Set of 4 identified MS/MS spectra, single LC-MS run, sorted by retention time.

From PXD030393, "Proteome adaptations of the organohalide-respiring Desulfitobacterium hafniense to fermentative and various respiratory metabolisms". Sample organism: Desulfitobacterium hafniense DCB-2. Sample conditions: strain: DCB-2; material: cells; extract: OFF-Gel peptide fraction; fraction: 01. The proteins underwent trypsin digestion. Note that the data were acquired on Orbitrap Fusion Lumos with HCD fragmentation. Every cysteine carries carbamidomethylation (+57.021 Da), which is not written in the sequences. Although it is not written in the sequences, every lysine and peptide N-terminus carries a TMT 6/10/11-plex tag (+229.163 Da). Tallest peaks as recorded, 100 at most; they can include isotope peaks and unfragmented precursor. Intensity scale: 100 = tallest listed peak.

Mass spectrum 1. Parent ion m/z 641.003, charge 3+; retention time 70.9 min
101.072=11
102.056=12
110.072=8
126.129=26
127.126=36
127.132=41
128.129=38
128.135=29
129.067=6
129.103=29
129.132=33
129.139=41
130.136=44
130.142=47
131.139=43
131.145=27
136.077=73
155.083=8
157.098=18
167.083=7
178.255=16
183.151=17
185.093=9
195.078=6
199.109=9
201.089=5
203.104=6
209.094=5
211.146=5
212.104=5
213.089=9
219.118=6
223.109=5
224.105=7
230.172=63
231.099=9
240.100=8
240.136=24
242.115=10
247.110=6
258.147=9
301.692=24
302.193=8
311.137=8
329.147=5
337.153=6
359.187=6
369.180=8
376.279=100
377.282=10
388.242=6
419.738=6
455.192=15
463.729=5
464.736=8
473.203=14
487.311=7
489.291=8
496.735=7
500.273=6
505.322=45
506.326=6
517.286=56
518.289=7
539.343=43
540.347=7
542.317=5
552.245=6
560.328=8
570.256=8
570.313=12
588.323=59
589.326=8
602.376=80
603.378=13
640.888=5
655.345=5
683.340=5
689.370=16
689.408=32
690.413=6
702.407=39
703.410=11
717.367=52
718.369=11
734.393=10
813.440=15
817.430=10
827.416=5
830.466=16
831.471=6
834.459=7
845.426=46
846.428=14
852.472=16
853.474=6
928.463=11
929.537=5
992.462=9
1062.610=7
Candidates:
1) GTEAEQM(+15.99)VQYYK 0.99
PTMs: oxidation on M7 | Formula: C79[13C]8H135N17[15N]2O27S | Matched intensity: 66% | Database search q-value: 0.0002 | Source protein: Methylenetetrahydrofolate reductase (Dhaf_0077, B8FY41) | Position in protein: 173-184
Annotated peaks: y1 376.279 | imm. Y 136.077 | tag ion 230.172 | b4 588.323 | b3 517.286 | b5 717.367 | reporter ion 130.142 | b6 845.426 | reporter ion 130.136 | reporter ion 131.139 | y2 539.343 | reporter ion 129.139 | reporter ion 127.132 | y3 702.407 | reporter ion 128.129 | reporter ion 127.126 | reporter ion 129.132 | reporter ion 128.135 | reporter ion 131.145 | reporter ion 126.129 | y4 830.466 | a5 689.370 | y4-NH3 813.440 | b6 isotope 846.428 | b4-H2O 570.313 | imm. E 102.056 | imm. Q 101.072 | y3 isotope 703.410 | b5 isotope 718.369 | b7-CH4SO 928.463 | y1 isotope 377.282 | a6 817.430 | internal TE 231.099 | b7 992.462 | internal TE-H2O 213.089 | a4 560.328 | b4 isotope 589.326 | internal AEQ-H2O 311.137 | a3 489.291 | b3 isotope 518.289 | y2 isotope 540.347 | internal TE-CO 203.104 | b2 388.242 | y4 isotope 831.471 | internal AEQ 329.147 | internal EA 201.089 | y5 929.537 | b6-H2O 827.416

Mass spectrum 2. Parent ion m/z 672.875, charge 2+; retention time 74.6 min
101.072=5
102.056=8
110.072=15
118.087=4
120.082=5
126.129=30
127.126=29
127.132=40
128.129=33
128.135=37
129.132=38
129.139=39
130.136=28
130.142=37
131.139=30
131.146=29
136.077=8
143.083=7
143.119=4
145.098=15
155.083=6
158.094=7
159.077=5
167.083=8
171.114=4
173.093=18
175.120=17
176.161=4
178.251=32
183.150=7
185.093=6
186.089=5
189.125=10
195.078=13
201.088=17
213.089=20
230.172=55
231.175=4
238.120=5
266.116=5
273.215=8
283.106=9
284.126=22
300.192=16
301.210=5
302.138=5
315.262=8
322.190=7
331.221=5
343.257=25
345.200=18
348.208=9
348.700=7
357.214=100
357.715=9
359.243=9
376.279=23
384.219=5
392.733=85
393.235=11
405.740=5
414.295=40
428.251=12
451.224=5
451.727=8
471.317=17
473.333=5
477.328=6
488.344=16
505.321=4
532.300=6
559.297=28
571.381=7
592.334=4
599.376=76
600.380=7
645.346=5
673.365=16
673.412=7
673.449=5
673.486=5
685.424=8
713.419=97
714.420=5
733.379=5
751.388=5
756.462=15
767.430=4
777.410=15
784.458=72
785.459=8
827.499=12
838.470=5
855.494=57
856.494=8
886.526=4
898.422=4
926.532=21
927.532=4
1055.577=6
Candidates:
1) IAGQNAAAETAV 0.99
PTMs: only the fixed ones | Formula: C54[13C]4H98N15[15N]O20 | Matched intensity: 58% | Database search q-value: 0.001 | Source protein: Succinate dehydrogenase (Dhaf_0773, B8FWV1) | Position in protein: 531-542
Annotated peaks: b5 713.419 | b4 599.376 | b6 784.458 | b7 855.494 | tag ion 230.172 | reporter ion 127.132 | b2 414.295 | reporter ion 129.139 | reporter ion 129.132 | reporter ion 128.135 | reporter ion 130.142 | reporter ion 128.129 | reporter ion 126.129 | reporter ion 131.139 | reporter ion 127.126 | reporter ion 131.146 | reporter ion 130.136 | b1 343.257 | internal AET-H2O 284.126 | b8 926.532 | b3 471.317 | a6 756.462 | a7 827.499 | y2 189.125 | a1 315.262 | b6 isotope 785.459 | b7 isotope 856.494 | imm. E 102.056 | a5 685.424 | a4 571.381 | b4 isotope 600.380 | b9 1055.577 | imm. Q 101.072 | b5 isotope 714.420 | b7-NH3 838.470 | internal AET 302.138 | b8 isotope 927.532 | y1 118.087 | tag ion isotope 231.175 | b6-NH3 767.430 | y2-H2O 171.114

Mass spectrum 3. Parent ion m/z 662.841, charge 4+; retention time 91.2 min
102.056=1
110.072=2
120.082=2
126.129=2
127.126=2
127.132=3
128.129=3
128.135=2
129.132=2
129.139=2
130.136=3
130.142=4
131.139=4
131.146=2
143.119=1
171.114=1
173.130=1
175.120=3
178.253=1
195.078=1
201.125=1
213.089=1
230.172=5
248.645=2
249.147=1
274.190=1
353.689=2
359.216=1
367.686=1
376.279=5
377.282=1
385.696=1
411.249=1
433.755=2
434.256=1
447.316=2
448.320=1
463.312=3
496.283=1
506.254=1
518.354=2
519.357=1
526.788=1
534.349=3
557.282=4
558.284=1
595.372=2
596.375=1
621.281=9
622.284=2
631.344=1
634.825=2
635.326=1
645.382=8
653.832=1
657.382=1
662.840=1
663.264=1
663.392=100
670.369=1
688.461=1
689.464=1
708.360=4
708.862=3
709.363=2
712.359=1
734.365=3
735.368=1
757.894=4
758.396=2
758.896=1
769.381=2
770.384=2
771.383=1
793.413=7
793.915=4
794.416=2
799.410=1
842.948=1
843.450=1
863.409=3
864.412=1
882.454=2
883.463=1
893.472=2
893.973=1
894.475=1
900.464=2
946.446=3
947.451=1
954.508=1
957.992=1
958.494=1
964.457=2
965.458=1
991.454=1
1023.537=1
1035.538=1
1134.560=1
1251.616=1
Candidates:
1) EM(+15.99)DIETVAVFSEADRDALHVR 0.99
PTMs: oxidation on M2 | Formula: C110[13C]4H183N30[15N]O39S | Matched intensity: 47% | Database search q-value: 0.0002 | Source protein: Biotin carboxylase (Dhaf_3507, B8FQ64) | Position in protein: 23-43
Annotated peaks: b3 621.281 | y14++ 793.413 | tag ion 230.172 | y12++ 708.360 | y14++ isotope 793.915 | reporter ion 130.142 | reporter ion 131.139 | b3-CH4SO 557.282 | y13++ 757.894 | reporter ion 130.136 | b4 734.365 | y1 175.120 | b6-H2O 946.446 | b5 863.409 | reporter ion 127.132 | y12++ isotope 708.862 | reporter ion 128.129 | reporter ion 129.139 | b6 964.457 | y5 595.372 | y7++ 433.755 | reporter ion 127.126 | reporter ion 131.146 | b6-CH4SO 900.464 | y14++ 2nd isotope 794.416 | y13++ isotope 758.396 | imm. F 120.082 | reporter ion 129.132 | imm. H 110.072 | reporter ion 126.129 | reporter ion 128.135 | y16++ 893.472 | y11++ 634.825 | b3 isotope 622.284 | y12++ 2nd isotope 709.363 | internal TV-CO 173.130 | y16++ isotope 893.973 | internal VA-CO 143.119 | b5-CH4SO 799.410 | b6-H2O isotope 947.451 | y17++ 957.992 | y15++ isotope 843.450 | y15++ 842.948 | y13++ 2nd isotope 758.896 | internal TV 201.125 | b2 506.254 | b1 359.216 | y11++ isotope 635.326 | internal VA 171.114 | y17++ isotope 958.494 | b5 isotope 864.412 | y16++ 2nd isotope 894.475 | y11-NH3 1251.616 | b4-CH4SO 670.369 | y9++ 526.788 | b4 isotope 735.368 | b6 isotope 965.458 | y7++ isotope 434.256 | y9-NH3 1035.538 | y3 411.249 | imm. E 102.056 | b3-CH4SO isotope 558.284 | b8 1134.560 | precursor++++ 662.840 | y5 isotope 596.375 | y2 274.190

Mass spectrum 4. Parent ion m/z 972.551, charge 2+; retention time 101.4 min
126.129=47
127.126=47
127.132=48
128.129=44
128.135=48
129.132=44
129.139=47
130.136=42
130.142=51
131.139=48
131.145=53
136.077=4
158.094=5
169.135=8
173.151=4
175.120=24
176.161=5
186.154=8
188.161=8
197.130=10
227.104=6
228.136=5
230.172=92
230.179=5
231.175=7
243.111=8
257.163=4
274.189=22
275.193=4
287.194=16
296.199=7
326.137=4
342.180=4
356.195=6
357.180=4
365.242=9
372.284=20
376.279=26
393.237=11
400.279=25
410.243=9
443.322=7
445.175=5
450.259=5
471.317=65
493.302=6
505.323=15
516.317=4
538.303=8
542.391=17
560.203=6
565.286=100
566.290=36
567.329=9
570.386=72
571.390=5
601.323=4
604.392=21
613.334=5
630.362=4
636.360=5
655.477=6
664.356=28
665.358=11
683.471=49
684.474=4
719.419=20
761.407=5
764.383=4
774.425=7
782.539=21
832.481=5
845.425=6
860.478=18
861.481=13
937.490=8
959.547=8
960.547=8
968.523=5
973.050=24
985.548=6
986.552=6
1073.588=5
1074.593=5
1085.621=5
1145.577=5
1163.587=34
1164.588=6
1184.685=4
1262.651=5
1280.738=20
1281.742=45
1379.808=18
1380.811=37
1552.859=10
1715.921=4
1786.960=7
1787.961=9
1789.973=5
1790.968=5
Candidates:
1) YGDVPVVNQLNLEVR 0.99
PTMs: only the fixed ones | Formula: C84[13C]4H143N22[15N]O26 | Matched intensity: 60% | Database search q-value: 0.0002 | Source protein: ABC transporter related (Dhaf_2557, B8FV75) | Position in protein: 15-29
Annotated peaks: b3 565.286 | tag ion 230.172 | reporter ion 131.145 | reporter ion 130.142 | reporter ion 131.139 | reporter ion 127.132 | reporter ion 128.135 | reporter ion 127.126 | reporter ion 126.129 | reporter ion 129.139 | reporter ion 129.132 | reporter ion 128.129 | reporter ion 130.136 | b3 isotope 566.290 | b4 664.356 | y1 175.120 | y2 274.189 | y11 1280.738 | y12 1379.808 | b6 860.478 | b6 isotope 861.481 | b1 393.237 | b4 isotope 665.358 | a1 365.242 | internal PVVN 410.243 | b7 959.547 | b7 isotope 960.547 | internal PVVNQ 538.303 | internal VPV 296.199 | tag ion isotope 231.175 | y8 985.548 | y8 isotope 986.552 | internal NQL 356.195 | y1-NH3 158.094 | b8 1073.588 | b2 450.259 | a4 636.360 | b8 isotope 1074.593 | y5-NH3 613.334 | y8-NH3 968.523 | b5 761.407 | a6 832.481 | y4 516.317 | internal NLE 357.180 | imm. Y 136.077 | internal VNQ 342.180 | y2-NH3 257.163 | y2 isotope 275.193 | y5 630.362